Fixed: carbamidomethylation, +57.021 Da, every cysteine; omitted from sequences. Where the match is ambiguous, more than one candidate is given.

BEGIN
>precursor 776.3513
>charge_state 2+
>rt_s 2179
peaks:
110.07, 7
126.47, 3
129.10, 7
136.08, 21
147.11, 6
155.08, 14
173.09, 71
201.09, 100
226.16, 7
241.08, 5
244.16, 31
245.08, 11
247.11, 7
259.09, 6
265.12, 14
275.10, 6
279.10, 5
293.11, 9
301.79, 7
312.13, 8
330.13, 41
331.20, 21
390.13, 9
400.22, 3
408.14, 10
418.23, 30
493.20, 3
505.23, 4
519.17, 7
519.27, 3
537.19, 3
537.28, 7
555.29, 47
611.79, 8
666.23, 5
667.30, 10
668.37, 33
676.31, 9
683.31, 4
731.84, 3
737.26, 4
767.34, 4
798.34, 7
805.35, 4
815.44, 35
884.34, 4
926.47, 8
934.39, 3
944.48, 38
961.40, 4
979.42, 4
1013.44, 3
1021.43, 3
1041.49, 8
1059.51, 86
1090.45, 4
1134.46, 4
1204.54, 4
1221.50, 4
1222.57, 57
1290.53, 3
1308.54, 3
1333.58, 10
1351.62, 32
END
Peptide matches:
* AEEYDEFLHSSPK	0.99
Monoisotopic mass: 1550.6889 Da | Precursor error: -0.6 ppm | Share of listed intensity explained: 87% | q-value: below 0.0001 | Source protein: Acetoacetyl-CoA synthetase (SMACR_01882, A0A8S8ZT66)
Explained peaks: 110.07 (immonium H); 129.10 (y1-H2O); 136.08 (immonium Y); 147.11 (y1); 173.09 (a2); 201.09 (b2); 226.16 (y2-H2O); 241.08 (int EE-H2O); 244.16 (y2); 245.08 (int DE); 259.09 (int EE); 265.12 (int EY-CO); 275.10 (int EY-H2O); 279.10 (int YD); 293.11 (int EY); 330.13 (b3); 331.20 (y3); 390.13 (int EYD-H2O); 400.22 (y4-H2O); 408.14 (int EYD); 418.23 (y4); 493.20 (b4); 537.28 (y5-H2O); 555.29 (y5); 611.79 (y10^2); 667.30 (y11-H2O^2); 668.37 (y6); 676.31 (y11^2); 737.26 (b6); 767.34 (precursor-H2O^2); 815.44 (y7); 884.34 (b7); 926.47 (y8-H2O); 944.48 (y8); 1041.49 (y9-H2O); 1059.51 (y9); 1221.50 (b10); 1222.57 (y10); 1290.53 (b11-H2O); 1308.54 (b11); 1351.62 (y11)

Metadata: Sample species: Sordaria macrospora. Conditions of this sample: strain: R19027 (wild type); genotype: wild type; genome: PRJNA391581; material: mycelium; time: 7 days; medium: BMM liquid medium; method: trypsin digestion, pH 8. Digestion: trypsin.